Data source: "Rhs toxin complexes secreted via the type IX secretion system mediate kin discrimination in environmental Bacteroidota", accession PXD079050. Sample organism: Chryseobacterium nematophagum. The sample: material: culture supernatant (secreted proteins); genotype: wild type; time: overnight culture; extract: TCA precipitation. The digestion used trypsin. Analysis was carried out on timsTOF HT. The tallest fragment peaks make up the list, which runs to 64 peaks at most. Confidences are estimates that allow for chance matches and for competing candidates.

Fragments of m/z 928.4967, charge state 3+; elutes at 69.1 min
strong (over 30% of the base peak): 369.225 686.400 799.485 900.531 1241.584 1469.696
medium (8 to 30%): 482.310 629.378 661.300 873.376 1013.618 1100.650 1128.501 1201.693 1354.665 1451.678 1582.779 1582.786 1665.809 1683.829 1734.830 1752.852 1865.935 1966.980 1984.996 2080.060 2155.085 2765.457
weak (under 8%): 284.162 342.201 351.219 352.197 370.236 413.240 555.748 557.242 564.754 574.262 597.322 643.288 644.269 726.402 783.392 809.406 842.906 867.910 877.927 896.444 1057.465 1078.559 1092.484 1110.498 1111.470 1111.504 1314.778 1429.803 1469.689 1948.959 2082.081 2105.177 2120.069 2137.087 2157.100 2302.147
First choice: IGMGTNSPDPSALLDLTSLTLGFLPPR
Estimated confidence: tentative
Next best: IGMGTNSPDPSAILDLTSLTLGFLPPR (tentative)
Observed mass: 2782.468 Da
Annotation (best match):
mz,ion
369.225,y3
482.310,y4
629.378,y5
686.400,y6
799.485,y7
900.531,y8
1013.618,y9
1100.650,y10
1201.693,y11
1314.778,y12
1429.803,y13
574.262,b6
661.300,b7
873.376,b9
1057.465,b11
1128.501,b12
1241.584,b13
1354.665,b14
1469.696,b15
1582.779,b16
1683.829,b17
1984.996,b20
2155.085,b22
2302.147,b23
352.197,y3-NH3
2105.177,y20-H2O
557.242,b6-NH3
643.288,b7-H2O
644.269,b7-NH3
1110.498,b12-H2O
1111.470,b12-NH3
1451.678,b15-H2O
1665.809,b17-H2O
1752.852,b18-H2O
1865.935,b19-H2O
1966.980,b20-H2O
2080.060,b21-H2O
2137.087,b22-H2O
342.201,int LLD
413.240,int ALLD
597.322,int PSALLD